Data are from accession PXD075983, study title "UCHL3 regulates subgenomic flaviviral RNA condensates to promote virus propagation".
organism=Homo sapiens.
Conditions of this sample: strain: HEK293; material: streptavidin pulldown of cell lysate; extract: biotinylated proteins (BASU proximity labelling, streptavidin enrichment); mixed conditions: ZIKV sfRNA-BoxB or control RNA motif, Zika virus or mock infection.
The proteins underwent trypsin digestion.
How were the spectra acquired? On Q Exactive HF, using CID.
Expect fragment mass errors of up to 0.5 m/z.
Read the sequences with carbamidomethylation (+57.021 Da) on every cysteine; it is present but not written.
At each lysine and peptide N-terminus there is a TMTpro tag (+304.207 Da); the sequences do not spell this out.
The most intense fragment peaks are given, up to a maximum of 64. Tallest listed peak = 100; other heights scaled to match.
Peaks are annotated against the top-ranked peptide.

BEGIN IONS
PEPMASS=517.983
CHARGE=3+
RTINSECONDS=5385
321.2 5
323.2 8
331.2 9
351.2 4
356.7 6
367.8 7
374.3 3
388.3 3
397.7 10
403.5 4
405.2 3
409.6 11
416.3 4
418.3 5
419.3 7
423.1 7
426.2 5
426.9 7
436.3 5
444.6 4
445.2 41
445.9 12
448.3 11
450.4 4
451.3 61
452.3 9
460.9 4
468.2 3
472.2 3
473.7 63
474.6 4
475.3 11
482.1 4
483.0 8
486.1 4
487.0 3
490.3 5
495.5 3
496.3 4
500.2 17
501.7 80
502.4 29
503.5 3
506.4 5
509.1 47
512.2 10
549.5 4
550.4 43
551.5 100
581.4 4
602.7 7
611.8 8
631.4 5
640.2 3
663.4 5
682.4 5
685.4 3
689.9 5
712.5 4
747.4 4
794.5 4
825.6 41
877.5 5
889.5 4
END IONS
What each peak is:
331.2	b4^2
405.2	a2
445.2	b6^2
451.3	y1
452.3	y1 iso1
501.7	b7^2
512.2	p-18^3
550.4	y2
551.5	b8^2
663.4	y3
889.5	b6
Ranked matches:
1) GADLNNIVK	98%
Chemical formula: C56[13C]14H120N14[15N]4O20; Intensity explained: 45%; Cleavages seen: 4 of 8; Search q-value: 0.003; Neutral mass: 1550.927 Da